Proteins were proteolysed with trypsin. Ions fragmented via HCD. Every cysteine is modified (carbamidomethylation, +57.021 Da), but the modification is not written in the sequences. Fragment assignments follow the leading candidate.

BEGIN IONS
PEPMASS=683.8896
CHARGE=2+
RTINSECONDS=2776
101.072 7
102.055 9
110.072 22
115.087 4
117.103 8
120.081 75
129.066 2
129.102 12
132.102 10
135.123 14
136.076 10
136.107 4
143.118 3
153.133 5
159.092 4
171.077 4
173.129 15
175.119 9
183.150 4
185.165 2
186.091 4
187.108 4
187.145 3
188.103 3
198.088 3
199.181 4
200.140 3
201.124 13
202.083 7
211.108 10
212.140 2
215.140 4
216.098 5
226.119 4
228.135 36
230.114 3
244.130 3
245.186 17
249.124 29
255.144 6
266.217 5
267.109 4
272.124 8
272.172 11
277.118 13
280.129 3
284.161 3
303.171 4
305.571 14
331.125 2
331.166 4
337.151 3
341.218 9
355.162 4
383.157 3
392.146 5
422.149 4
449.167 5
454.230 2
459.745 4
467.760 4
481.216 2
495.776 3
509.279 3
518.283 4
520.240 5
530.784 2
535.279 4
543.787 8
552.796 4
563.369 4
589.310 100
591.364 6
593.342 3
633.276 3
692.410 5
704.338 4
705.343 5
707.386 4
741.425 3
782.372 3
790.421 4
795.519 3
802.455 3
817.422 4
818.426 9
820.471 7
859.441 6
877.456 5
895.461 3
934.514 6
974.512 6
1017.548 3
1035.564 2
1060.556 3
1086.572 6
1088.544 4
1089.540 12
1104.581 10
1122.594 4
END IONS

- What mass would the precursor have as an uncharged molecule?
  1365.765 Da, which is the difference m/z − 1.00728 multiplied by 2.

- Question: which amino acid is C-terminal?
  That is leucine or isoleucine (L/I).

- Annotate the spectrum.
  Imm-Q (101.072); Imm-H (110.072); y1 (132.102); a2 (200.140); b2-NH3 (211.108); b2 (228.135); y2 (245.186); b3 (341.218); b8 2+ (467.760); int. HTQN (481.216); b9-H2O 2+ (509.279); b9 2+ (518.283); b10-H2O 2+ (552.796); a5 (563.369); b5 (591.364); b6 (692.410); b7-H2O (802.455); b7 (820.471); y8-H2O (895.461); b8 (934.514); b9-H2O (1017.548); b9 (1035.564); b10-H2O (1104.581); b10 (1122.594)

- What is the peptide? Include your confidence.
  VQLLHTQNTSLI
Assignment confidence: 0.99
Alternative assignments: none

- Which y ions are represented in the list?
  y1 and y2.

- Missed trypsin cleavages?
  No.